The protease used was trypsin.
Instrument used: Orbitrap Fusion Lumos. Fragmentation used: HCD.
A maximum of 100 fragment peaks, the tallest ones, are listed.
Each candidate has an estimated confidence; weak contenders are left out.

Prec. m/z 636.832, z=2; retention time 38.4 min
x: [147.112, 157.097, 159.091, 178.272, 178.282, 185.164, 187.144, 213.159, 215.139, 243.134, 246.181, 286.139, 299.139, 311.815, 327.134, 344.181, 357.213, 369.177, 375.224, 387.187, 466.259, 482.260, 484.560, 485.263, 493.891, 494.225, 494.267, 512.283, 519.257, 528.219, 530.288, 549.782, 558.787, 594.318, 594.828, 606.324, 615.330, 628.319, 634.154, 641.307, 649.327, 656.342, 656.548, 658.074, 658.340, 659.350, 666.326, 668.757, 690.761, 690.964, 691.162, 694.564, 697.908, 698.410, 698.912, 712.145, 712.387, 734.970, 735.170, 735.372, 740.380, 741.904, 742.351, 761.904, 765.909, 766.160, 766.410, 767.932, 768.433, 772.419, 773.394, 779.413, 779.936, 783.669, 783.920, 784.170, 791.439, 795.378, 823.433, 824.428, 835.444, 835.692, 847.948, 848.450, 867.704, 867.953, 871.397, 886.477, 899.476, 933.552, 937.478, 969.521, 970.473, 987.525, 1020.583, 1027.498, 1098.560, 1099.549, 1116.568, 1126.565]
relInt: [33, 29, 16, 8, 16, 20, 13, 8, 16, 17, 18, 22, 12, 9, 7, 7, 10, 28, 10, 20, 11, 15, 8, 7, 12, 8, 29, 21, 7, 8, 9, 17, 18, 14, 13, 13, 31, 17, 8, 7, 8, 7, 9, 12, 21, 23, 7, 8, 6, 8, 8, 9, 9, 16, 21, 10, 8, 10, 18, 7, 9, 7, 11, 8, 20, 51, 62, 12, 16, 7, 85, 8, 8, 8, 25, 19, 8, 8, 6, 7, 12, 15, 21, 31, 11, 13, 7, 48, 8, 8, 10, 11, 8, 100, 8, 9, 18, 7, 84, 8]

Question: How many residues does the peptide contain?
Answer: Residues: 10.

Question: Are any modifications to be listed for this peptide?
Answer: Yes, it carries carbamylation on the N-terminus.

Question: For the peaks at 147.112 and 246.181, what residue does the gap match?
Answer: The spacing comes out at 99.069. That corresponds to valine (V), residue mass 99.068.

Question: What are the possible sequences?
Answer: {"[Carbamyl]-IETINFHEVK": "85%"}

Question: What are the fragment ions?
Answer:
  147.112 y1
  157.097 b1
  187.144 int TI-CO
  215.139 int TI
  246.181 y2
  286.139 b2
  344.181 int ETI
  357.213 y3-H2O
  369.177 b3-H2O
  375.224 y3
  387.187 b3
  482.260 b4-H2O
  485.263 y8-H2O++
  494.267 y8++
  512.283 y4
  528.219 int NFHE
  549.782 y9-H2O++
  558.787 y9++
  628.319 prec-NH3++
  659.350 y5
  773.394 y6
  886.477 y7
  969.521 y8-H2O
  987.525 y8
  1098.560 y9-H2O
  1099.549 y9-NH3
  1116.568 y9

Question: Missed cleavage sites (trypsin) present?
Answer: Missed cleavages: none.

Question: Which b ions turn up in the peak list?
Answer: b1, b2 and b3.

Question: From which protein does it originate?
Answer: Cleavage and polyadenylation specificity factor subunit 3 (CPSF3, Q9UKF6, Homo sapiens), residues 135 to 144; it is shared, with other genes numbering 1.

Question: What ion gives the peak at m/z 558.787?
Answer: It is y9++ at m/z 558.787: the last 9 residues (ETINFHEVK), charge 2+.